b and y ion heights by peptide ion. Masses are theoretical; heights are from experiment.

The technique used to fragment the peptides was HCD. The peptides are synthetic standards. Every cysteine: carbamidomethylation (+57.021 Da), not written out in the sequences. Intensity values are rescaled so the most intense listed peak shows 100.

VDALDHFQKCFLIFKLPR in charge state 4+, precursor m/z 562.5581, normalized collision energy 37
- 660.419 | 100 [y5]
- 513.351 | 49 [y4]
- 773.503 | 46 [y6]
- 385.256 | 31 [y3]
- 607.785 | 27 [b10++]
- 272.172 | 23 [y2]
- 681.319 | 18 [b11++]
- 527.769 | 17 [b9++]
- 886.587 | 15 [y7]
- 175.119 | 12 [y1]
- 330.713 | 9 [y5++]
- 737.861 | 7 [b12++]
- 926.437 | 7 [b8]
- 1033.656 | 7 [y8]
- 1193.686 | 6 [y9]
- 286.140 | 4 [b3]
- 215.103 | 3 [b2]
- 257.179 | 3 [y4++]
- 387.255 | 3 [y6++]
- 443.797 | 2 [y7++]
- 597.347 | 2 [y9++]
- 798.378 | 2 [b7]
- 1054.532 | 2 [b9]

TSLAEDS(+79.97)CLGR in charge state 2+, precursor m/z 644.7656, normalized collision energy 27
- 987.360 | 100 [y8]
- 189.087 | 41 [b2]
- 550.726 | 39 [y9++]
- 232.140 | 36 [y2]
- 916.323 | 36 [y7]
- 1100.444 | 36 [y9]
- 175.119 | 33 [y1]
- 787.280 | 32 [y6]
- 373.208 | 30 [b4]
- 302.171 | 28 [b3]
- 494.184 | 17 [y8++]
- 458.665 | 13 [y7++]
- 672.253 | 12 [y5]

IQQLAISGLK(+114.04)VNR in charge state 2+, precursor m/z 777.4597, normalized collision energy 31
- 887.506 | 100 [y7]
- 1071.627 | 77 [y9]
- 1000.590 | 59 [y8]
- 242.150 | 48 [b2]
- 370.208 | 45 [b3]
- 1184.711 | 36 [y10]
- 800.474 | 34 [y6]
- 1312.770 | 32 [y11]
- 554.330 | 17 [b5]
- 483.293 | 13 [b4]
- 630.368 | 11 [y4]
- 388.230 | 9 [y3]
- 289.162 | 7 [y2]
- 743.452 | 7 [y5]
- 175.119 | 5 [y1]
- 536.317 | 5 [y9++]
- 656.888 | 5 [y11++]
- 667.414 | 4 [b6]
- 720.918 | 2 [y12++]
- 754.446 | 2 [b7]
- 811.467 | 2 [b8]
- 592.859 | 1 [y10++]
- 1166.689 | 1 [b10]

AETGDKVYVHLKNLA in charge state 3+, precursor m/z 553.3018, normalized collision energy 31
- 729.409 | 100 [y13++]
- 201.087 | 90 [b2]
- 348.214 | 35 [y6++]
- 678.885 | 33 [y12++]
- 695.420 | 33 [y6]
- 558.361 | 23 [y5]
- 445.277 | 19 [y4]
- 728.383 | 19 [b13++]
- 550.772 | 17 [b10++]
- 701.346 | 17 [b7]
- 793.930 | 15 [y14++]
- 784.925 | 12 [b14++]
- 957.552 | 12 [y8]
- 203.139 | 10 [y2]
- 592.861 | 10 [y10++]
- 864.410 | 10 [b8]
- 963.478 | 10 [b9]
- 302.135 | 8 [b3]
- 650.375 | 8 [y11++]
- 317.182 | 6 [y3]
- 607.314 | 6 [b11++]
- 397.748 | 4 [y7++]
- 474.183 | 4 [b5]
- 479.279 | 4 [y8++]
- 528.814 | 4 [y9++]
- 602.278 | 4 [b6]
- 1056.620 | 4 [y9]